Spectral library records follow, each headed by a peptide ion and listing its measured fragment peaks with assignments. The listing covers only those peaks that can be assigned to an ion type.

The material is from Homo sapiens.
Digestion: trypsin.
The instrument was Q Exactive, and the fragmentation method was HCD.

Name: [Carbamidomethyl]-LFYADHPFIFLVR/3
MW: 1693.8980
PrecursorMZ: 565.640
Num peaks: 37
120.081 211 immonium F
136.075 139 immonium Y
143.118 999 a1
158.092 16 y1-NH3
175.119 148 y1
217.133 67 int(PF-CO)
225.098 88 int(DH-CO)
235.118 27 int(HP)
245.128 80 int(PF)
253.093 76 int(DH)
257.161 20 y2-NH3
261.160 28 int(FI)
274.188 17 y2
283.143 72 int(FY-CO)
290.186 206 a2
311.137 35 int(FY)
318.180 37 b2
324.130 69 int(ADH)
350.135 23 int(YAD)
358.212 45 int(PFI)
387.270 20 y3
446.274 39 y7^2
487.192 51 int(YADH)
505.279 31 int(PFIF)
514.808 28 y8^2
534.340 88 y4
607.835 29 y10^2
618.365 26 int(PFIFL)
647.421 76 y5
689.364 61 y11^2
762.905 17 y12^2
794.490 94 y6
874.519 19 y7-NH3
891.543 600 y7
1028.603 55 y8
1143.633 22 y9
1214.662 21 y10
Posterior probability: 90%